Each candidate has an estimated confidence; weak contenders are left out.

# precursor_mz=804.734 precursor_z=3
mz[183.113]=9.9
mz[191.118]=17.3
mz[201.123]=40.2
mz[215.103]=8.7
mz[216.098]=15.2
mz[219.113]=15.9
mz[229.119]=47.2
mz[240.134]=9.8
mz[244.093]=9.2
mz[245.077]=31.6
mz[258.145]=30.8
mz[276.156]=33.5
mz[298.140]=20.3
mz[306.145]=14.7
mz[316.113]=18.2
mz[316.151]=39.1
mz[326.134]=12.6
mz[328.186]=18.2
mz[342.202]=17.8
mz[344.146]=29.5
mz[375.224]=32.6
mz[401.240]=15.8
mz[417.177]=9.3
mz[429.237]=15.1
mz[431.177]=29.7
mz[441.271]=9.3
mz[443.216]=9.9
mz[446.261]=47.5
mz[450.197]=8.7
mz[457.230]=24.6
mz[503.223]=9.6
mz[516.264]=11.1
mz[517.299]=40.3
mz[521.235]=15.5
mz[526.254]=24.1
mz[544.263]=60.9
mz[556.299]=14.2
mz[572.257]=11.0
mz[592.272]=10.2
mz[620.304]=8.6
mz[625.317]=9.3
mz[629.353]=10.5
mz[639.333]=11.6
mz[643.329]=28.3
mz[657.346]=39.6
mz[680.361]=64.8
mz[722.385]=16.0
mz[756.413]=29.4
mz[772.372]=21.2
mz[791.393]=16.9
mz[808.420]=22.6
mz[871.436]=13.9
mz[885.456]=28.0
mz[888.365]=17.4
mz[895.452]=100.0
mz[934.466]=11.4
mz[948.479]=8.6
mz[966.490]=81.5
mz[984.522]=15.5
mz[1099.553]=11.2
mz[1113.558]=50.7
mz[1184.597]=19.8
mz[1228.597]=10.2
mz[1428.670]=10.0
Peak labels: 276.156 [y2], 375.224 [y3], 446.261 [y4], 517.299 [y5], 680.361 [y6], 808.420 [y7], 895.452 [y8], 966.490 [y9], 1113.558 [y10], 1184.597 [y11], 1428.670 [y13], 201.123 [b2], 316.151 [b3], 429.237 [b4], 544.263 [b5], 657.346 [b6], 756.413 [b7], 885.456 [b8], 984.522 [b9], 1099.553 [b10], 1228.597 [b11], 258.145 [y2-18], 791.393 [y7-17], 948.479 [y9-18], 183.113 [b2-18], 298.140 [b3-18], 526.254 [b5-18], 639.333 [b6-18], 401.240 [a4], 516.264 [a5], 629.353 [a6], 191.118 [int. AF-28], 215.103 [int. VN[+0.9840]], 216.098 [int. SQ], 219.113 [int. AF], 229.119 [int. DI], 245.077 [int. N[+0.9840]E], 306.145 [int. FAS], 316.113 [int. N[+0.9840]EA], 328.186 [int. DIV], 342.202 [int. IDI], 344.146 [int. DID], 431.177 [int. SDID], 441.271 [int. IDIV], 443.216 [int. VEVN[+0.9840]], 450.197 [int. ASQY], 457.230 [int. DIDI]
Suggested sequence: LSDIDIVEVN[+0.9840]EAFASQYAAVEK (confident, 98%)
Modifications: deamidation on N10 | Chemical formula: C107H166N24O39 | Share of listed intensity explained: 85% | Bond coverage: 19 of 21 | Protein match: Acetyl-CoA C-acetyltransferase (M513_10372, A0A085NEL3) | Protein's organism: Trichuris suis | Observed mass: 2411.180 Da | Order taken from the database: L1-S2, E21-K22

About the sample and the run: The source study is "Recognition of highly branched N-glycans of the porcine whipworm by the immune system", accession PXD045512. Organism(s): Trichuris suis. SDS-PAGE band excised, reduced, alkylated, in-gel trypsin digestion; nano-LC on Acclaim PepMap C18 (25 cm) with acetonitrile/formic acid gradient; Q Exactive HF Orbitrap, positive mode, top-10 HCD data-dependent acquisition. Proteolysis: trypsin.